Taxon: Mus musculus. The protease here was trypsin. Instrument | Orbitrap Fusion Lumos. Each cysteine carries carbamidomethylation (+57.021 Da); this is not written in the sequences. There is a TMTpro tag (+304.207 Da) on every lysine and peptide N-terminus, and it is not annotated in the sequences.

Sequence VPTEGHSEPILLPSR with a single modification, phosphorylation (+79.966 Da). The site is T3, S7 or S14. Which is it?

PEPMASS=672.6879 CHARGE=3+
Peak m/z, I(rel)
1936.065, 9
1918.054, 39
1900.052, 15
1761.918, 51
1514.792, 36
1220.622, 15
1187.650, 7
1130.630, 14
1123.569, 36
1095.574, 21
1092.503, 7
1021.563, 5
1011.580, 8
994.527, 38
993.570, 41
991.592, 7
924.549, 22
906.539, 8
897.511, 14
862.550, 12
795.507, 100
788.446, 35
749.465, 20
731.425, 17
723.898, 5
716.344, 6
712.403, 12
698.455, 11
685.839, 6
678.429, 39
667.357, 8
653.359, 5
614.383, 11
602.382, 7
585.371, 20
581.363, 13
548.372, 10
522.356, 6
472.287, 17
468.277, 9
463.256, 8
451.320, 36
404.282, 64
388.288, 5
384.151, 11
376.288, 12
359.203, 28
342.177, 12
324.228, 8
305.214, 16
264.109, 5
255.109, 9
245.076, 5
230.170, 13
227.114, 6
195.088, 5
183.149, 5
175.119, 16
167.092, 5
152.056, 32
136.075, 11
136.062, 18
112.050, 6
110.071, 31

Ion evidence (b6^2 at 463.256, b4 at 731.425 and b5 at 788.446) fits S7, not T3. Compatible with y3 at 359.203, y7 at 795.507 and y8 at 924.549: S7. Not compatible: S14. The location is S7: VPTEGHS[Phospho]EPILLPSR.

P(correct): 0.99
Assignments:
H immonium: 110.07
GH-28 internal: 167.09
y1: 175.12
GH internal: 195.09
tag ion: 305.21
PIL internal: 324.23
y3-17: 342.18
y3: 359.20
a1: 376.29
b1: 404.28
b6^2: 463.26
y4: 472.29
y5: 585.37
b3: 602.38
b10-98^2: 667.36
y6: 698.46
b10^2: 716.34
b11-98^2: 723.90
b4: 731.43
b5: 788.45
y7: 795.51
y8-18: 906.54
y8: 924.55
y9-98: 993.57
b7-98: 994.53
b7: 1092.50
b8-98: 1123.57
y10-98: 1130.63
y11-98: 1187.65
b9-98: 1220.62
y14-98: 1514.79